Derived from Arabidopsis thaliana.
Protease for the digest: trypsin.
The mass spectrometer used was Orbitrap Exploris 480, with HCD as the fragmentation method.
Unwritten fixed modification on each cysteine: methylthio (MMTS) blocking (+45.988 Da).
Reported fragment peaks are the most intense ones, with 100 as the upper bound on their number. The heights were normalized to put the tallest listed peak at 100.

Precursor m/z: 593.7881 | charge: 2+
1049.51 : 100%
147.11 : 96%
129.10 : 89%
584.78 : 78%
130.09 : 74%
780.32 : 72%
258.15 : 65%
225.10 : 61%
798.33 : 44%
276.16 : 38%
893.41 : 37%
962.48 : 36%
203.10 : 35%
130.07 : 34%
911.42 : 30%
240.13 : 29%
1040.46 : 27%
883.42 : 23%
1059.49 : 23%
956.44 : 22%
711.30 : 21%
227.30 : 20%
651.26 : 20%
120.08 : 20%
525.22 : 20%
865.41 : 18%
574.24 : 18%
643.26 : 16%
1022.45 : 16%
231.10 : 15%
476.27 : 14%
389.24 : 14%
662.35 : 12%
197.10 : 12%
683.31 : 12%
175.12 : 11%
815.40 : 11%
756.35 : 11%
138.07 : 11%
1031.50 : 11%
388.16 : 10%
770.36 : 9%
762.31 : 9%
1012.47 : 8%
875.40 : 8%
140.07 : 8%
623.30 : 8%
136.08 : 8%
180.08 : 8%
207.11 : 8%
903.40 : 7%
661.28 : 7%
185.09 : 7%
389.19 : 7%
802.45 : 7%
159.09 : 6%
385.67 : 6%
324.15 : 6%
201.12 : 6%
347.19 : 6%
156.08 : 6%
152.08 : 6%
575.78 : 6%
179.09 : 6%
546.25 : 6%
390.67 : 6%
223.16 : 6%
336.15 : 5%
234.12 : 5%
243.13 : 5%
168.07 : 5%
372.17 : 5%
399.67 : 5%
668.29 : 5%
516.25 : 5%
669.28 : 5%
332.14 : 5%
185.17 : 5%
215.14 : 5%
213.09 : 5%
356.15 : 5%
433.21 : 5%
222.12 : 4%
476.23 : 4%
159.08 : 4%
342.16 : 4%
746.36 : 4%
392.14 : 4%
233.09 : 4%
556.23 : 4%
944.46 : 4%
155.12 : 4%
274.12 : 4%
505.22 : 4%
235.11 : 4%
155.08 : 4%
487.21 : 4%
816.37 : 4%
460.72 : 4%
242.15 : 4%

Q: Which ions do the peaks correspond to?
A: 147.11 is y1 +K | 276.16 is y2 +E | 389.24 is y3 +L | 476.27 is y4 +S | 662.35 is y5 +W | 815.40 is y6 +H[Oxidation] | 962.48 is y7 +F | 1049.51 is y8 +S | 225.10 is b2 +HS | 372.17 is b3 +F | 525.22 is b4 +H[Oxidation] | 711.30 is b5 +W | 356.15 is b5^2 | 798.33 is b6 +S | 399.67 is b6^2 | 911.42 is b7 +L | 1040.46 is b8 +E | 129.10 is y1-H2O | 130.09 is y1-NH3 | 258.15 is y2-H2O | 944.46 is y7-H2O | 1031.50 is y8-H2O | 780.32 is b6-H2O | 390.67 is b6-H2O^2 | 893.41 is b7-H2O | 1022.45 is b8-H2O | 197.10 is a2 | 683.31 is a5 | 883.42 is a7 | 1012.47 is a8 | 584.78 is parent-H2O^2 | 201.12 is internal SL | 207.11 is internal SF-CO | 215.14 is internal LE-CO | 235.11 is internal SF | 243.13 is internal LE | 274.12 is internal WS | 388.16 is internal SFH[Oxidation] | 487.21 is internal FH[Oxidation]W | 516.25 is internal WSLE | 574.24 is internal SFH[Oxidation]W | 120.08 is immonium F | 159.09 is immonium W

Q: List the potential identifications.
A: HSFH[Oxidation]WSLEK (confidence 0.90)

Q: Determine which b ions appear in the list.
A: b2, b3, b4, b5, b6, b7 and b8.

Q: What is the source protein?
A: Acetyl-CoA carboxylase 1 (ACC1, Q38970), residues 1241 to 1249; the same sequence is also encoded elsewhere (other genes: 3).

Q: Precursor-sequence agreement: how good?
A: The theoretical value, m/z 593.7856, yields a relative error of +4.2 ppm.